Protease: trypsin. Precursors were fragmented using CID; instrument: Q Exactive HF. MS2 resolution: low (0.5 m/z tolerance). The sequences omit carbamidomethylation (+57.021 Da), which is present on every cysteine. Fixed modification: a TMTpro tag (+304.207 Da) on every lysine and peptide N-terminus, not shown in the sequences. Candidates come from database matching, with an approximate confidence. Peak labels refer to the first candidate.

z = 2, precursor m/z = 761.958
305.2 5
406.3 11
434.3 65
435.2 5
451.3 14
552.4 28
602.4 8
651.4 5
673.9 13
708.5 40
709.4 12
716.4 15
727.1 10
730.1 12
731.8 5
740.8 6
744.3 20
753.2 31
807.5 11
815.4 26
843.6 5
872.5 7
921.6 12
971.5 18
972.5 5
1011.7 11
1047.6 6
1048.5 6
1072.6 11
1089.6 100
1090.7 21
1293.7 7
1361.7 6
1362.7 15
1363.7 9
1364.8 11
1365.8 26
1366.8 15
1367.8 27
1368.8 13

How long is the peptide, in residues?
It has 9 residues.

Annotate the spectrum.
451.3 = y1; 552.4 = y2; 651.4 = y3; 708.5 = y4; 807.5 = y5; 921.6 = y6; 1089.6 = y8; 434.3 = b1; 602.4 = b3; 716.4 = b4; 815.4 = b5; 872.5 = b6; 971.5 = b7; 1072.6 = b8; 406.3 = a1; 753.2 = precursor-H2O^2; 435.2 = b1 iso1; 709.4 = y4 iso1; 972.5 = b7 iso1; 1090.7 = y8 iso1

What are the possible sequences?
{"EPANVGVTK": "99%"}

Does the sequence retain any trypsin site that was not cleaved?
The peptide contains none.

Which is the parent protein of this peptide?
Tubulin polymerization-promoting protein family member 3 (TPPP3, Q9BW30), residues 107 to 115.